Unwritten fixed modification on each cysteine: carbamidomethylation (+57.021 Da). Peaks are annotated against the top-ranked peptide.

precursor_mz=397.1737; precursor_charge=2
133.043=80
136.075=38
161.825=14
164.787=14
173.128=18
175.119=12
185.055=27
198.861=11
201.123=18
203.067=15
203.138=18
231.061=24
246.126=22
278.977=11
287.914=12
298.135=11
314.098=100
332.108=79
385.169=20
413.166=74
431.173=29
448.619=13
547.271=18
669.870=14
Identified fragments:
203.138  y2 +LA
231.061  b2 +DD
332.108  b3 +T
431.173  b4 +V
314.098  b3-H2O
413.166  b4-H2O
203.067  a2
173.128  int. TV-CO
201.123  int. TV
133.043  immonium C(cam)
What it could be:
* DDTVCLA (high, 95%)
Elemental formula: C31H52N8O14S; Precursor mass error: +0.6 ppm; Backbone bonds with an ion: 4 of 6; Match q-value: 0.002; Taxon: Homo sapiens; Measured neutral mass: 792.333 Da

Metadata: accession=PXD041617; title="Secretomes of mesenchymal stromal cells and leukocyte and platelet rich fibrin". Species sampled: Homo sapiens. Conditions of this sample: material: L-PRF conditioned medium; extract: conditioned medium, 3 kDa ultrafiltration. Digestion of the proteins employed trypsin. Instrument = LTQ Orbitrap Elite; fragmentation = HCD.